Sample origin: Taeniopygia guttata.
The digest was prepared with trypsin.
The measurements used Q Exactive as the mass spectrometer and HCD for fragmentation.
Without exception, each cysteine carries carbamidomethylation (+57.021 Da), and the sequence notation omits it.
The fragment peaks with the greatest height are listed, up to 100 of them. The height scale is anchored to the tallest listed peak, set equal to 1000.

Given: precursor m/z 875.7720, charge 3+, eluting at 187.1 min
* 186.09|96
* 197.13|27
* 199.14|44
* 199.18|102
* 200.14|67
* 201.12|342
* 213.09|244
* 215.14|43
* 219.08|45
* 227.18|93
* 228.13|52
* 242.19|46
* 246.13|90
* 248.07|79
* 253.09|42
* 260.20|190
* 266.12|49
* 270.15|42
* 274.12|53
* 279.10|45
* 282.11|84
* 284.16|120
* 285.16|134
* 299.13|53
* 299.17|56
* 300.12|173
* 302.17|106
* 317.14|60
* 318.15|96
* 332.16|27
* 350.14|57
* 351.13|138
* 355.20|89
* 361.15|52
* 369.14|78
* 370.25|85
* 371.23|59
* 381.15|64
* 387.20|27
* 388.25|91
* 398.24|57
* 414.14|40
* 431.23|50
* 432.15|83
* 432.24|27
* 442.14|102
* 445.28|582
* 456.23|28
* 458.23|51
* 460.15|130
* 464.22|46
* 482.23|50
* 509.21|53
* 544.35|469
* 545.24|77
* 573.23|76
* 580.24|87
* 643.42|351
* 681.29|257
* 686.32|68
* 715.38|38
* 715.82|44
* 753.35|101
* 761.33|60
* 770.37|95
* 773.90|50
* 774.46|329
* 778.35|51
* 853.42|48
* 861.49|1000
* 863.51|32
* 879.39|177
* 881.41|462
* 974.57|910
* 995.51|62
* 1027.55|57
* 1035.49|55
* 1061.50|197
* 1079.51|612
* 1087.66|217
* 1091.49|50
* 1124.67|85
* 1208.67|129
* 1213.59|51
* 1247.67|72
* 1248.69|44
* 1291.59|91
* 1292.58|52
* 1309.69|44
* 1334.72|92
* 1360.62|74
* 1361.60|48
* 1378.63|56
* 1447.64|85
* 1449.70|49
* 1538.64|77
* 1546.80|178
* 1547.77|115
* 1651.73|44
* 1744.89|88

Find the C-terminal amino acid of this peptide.
K = lysine.

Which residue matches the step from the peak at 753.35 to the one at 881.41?
With a residue mass of 128.06, glutamine (Q) matches the gap of 128.06.

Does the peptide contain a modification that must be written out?
Modifications to report: none.

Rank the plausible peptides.
- SITAQDHQPTPDSCILSMVVGQLK (prob. 99%)

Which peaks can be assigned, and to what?
* 186.09 = internal-GQ
* 197.13 = internal-IT-H2O
* 199.14 = internal-VV
* 199.18 = internal-IL-CO
* 201.12 = b2+
* 213.09 = internal-PD
* 215.14 = internal-IT
* 219.08 = internal-SM
* 227.18 = internal-IL
* 242.19 = y2-H2O+
* 246.13 = internal-CI-CO
* 248.07 = internal-SC
* 253.09 = internal-DH
* 260.20 = y2+
* 266.12 = internal-HQ
* 274.12 = internal-CI
* 282.11 = internal-PDS-H2O
* 284.16 = b3-H2O+
* 285.16 = internal-VGQ
* 299.17 = internal-GQL
* 300.12 = internal-PDS
* 302.17 = b3+
* 318.15 = internal-SMV
* 332.16 = internal-LSM
* 355.20 = b4-H2O+
* 361.15 = internal-SCI
* 370.25 = y3-H2O+
* 371.23 = y3-NH3+
* 381.15 = internal-QDH
* 387.20 = internal-CIL
* 388.25 = y3+
* 398.24 = internal-VGQL
* 431.23 = internal-LSMV
* 445.28 = y4+
* 460.15 = internal-PDSC
* 464.22 = internal-HQPT
* 509.21 = internal-QDHQ
* 544.35 = y5+
* 573.23 = internal-PDSCI
* 643.42 = y6+
* 681.29 = b13-NH3++
* 686.32 = internal-PDSCIL
* 753.35 = b7+
* 761.33 = b14-NH3++
* 773.90 = y14++
* 774.46 = y7+
* 853.42 = a8+
* 861.49 = y8+
* 881.41 = b8+
* 974.57 = y9+
* 1061.50 = b10-H2O+
* 1079.51 = b10+
* 1087.66 = y10+
* 1247.67 = y11+
* 1291.59 = b12+
* 1334.72 = y12+
* 1360.62 = b13-H2O+
* 1361.60 = b13-NH3+
* 1378.63 = b13+
* 1538.64 = b14+
* 1546.80 = y14+
* 1651.73 = b15+
* 1744.89 = y16+

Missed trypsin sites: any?
No, none.

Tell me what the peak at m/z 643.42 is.
The ion y6+ accounts for m/z 643.42: the last 6 residues (VVGQLK), charge 1+.